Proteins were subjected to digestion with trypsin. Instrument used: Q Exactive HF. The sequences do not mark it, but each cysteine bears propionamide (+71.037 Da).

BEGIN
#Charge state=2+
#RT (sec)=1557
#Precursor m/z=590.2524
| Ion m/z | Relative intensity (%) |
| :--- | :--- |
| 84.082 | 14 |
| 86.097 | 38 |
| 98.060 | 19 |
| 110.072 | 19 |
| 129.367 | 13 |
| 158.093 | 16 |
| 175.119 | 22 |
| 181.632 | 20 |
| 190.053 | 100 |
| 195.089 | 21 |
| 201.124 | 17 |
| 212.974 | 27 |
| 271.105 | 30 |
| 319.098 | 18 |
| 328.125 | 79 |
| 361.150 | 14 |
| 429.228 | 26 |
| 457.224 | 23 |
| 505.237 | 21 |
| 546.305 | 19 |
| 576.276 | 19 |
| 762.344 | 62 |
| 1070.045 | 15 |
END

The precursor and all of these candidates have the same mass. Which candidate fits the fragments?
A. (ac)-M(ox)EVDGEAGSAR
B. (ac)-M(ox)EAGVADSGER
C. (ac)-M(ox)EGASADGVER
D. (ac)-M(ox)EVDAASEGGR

D, sequence (ac)-M(ox)EVDAASEGGR. b and y ions matched to peaks: 4 for A, 3 for B, 3 for C and 6 for D.

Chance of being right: 0.99
Annotation: 190.053 is b1, 762.344 is y8, 175.119 is y1, 505.237 is y5, 576.276 is y6, 319.098 is b2, 158.093 is y1-NH3